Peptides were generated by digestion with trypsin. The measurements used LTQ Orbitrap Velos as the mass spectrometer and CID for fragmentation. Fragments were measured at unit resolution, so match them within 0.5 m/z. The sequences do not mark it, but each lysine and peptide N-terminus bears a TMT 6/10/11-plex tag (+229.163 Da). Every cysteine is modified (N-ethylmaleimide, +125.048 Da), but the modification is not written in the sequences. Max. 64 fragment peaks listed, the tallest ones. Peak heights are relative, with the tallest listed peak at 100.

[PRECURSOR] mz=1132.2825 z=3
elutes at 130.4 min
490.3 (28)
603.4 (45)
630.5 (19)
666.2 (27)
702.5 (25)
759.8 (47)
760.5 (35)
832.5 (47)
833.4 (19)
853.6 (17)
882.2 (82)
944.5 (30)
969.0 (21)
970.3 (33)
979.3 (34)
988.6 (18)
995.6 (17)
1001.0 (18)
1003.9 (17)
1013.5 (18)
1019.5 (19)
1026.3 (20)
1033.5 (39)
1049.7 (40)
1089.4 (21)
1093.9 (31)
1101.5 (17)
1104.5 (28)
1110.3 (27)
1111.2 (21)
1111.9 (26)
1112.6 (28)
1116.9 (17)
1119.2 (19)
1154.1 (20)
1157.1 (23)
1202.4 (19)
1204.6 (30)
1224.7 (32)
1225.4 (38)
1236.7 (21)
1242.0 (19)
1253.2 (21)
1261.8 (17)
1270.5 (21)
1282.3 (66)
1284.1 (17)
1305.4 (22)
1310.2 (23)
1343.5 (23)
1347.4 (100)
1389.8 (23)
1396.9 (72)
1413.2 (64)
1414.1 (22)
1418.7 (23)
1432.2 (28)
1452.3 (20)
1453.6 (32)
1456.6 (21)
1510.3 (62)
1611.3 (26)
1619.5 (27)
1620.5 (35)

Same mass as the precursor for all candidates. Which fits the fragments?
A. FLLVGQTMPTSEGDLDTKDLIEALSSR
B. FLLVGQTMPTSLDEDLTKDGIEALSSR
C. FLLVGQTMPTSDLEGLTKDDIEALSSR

Result: B, FLLVGQTMPTSLDEDLTKDGIEALSSR. Match counts for b and y ions: 15 for A, 18 for B and 16 for C.

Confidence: 99%
Peak identities: {"b2": 490.3, "b3": 603.4, "b4": 702.5, "y8": 832.5, "y8 isotope": 833.4, "y14 2+": 882.2, "b7": 988.6, "b16 2+": 995.6, "y20 2+": 1204.6, "b18 2+": 1224.7, "b19 2+": 1282.3, "y23 2+": 1347.4, "y24 2+": 1396.9, "b22 2+": 1432.2, "y25 2+": 1453.6, "y26 2+": 1510.3, "b26 2+": 1611.3}